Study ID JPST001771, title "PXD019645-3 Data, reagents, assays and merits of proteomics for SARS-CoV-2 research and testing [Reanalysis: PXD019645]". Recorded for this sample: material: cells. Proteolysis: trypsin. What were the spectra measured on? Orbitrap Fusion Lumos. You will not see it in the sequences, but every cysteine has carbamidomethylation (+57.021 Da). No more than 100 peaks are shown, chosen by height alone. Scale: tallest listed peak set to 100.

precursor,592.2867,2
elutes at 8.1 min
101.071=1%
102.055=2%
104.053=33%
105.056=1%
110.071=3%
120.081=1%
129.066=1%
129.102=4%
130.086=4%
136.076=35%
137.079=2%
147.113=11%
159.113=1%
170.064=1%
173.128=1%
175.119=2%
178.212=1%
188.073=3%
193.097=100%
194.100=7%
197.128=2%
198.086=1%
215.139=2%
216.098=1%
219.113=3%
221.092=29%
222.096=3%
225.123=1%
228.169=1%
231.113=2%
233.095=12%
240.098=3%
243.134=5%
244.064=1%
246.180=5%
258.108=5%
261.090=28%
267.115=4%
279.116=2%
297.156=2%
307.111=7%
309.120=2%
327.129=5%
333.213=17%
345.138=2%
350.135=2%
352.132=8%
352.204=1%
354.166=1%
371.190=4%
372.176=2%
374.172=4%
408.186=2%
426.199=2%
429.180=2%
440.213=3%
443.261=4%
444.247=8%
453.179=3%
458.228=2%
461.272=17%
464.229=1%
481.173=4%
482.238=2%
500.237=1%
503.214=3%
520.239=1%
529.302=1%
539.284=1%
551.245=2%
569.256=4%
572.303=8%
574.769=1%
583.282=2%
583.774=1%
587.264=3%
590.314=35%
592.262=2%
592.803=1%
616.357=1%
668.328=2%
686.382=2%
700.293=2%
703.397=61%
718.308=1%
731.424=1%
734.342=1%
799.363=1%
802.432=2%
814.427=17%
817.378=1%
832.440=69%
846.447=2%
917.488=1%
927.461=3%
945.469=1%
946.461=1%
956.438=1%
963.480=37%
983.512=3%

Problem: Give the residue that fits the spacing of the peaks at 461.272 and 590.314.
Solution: The difference is 129.042, which corresponds to glutamate (E), residue mass 129.043.

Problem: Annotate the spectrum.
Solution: 101.071 (immonium Q) | 102.055 (immonium E) | 104.053 (immonium M) | 105.056 (immonium M isotope) | 129.102 (y1-H2O) | 130.086 (y1-NH3) | 136.076 (immonium Y) | 137.079 (immonium Y isotope) | 147.113 (y1) | 193.097 (a2) | 194.100 (a2 isotope) | 198.086 (internal QS-H2O) | 215.139 (internal EI-CO) | 216.098 (internal QS) | 221.092 (b2) | 222.096 (b2 isotope) | 225.123 (internal EI-H2O) | 228.169 (y2-H2O) | 233.095 (internal ME-CO) | 240.098 (internal EQ-H2O) | 243.134 (internal EI) | 246.180 (y2) | 258.108 (internal EQ) | 261.090 (internal ME) | 327.129 (internal EQS-H2O) | 333.213 (y3) | 345.138 (internal EQS) | 352.132 (b3) | 352.204 (y6^2+) | 354.166 (internal EIE-H2O) | 371.190 (internal IEQ) | 372.176 (internal EIE) | 374.172 (internal MEI) | 443.261 (y4-H2O) | 444.247 (y4-NH3) | 453.179 (a4) | 461.272 (y4) | 481.173 (b4) | 500.237 (internal EIEQ) | 503.214 (internal MEIE) | 572.303 (y5-H2O) | 583.282 (p-H2O^2+) | 583.774 (p-NH3^2+) | 590.314 (y5) | 703.397 (y6) | 814.427 (y7-H2O) | 832.440 (y7) | 945.469 (y8-H2O) | 946.461 (y8-NH3) | 963.480 (y8)

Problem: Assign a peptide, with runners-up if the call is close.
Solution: GYMEIEQSVK
Estimated probability: 0.99

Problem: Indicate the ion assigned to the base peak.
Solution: The ion a2 gives the peak at m/z 193.097; it corresponds to the first 2 residues (GY), charge 1+, minus CO.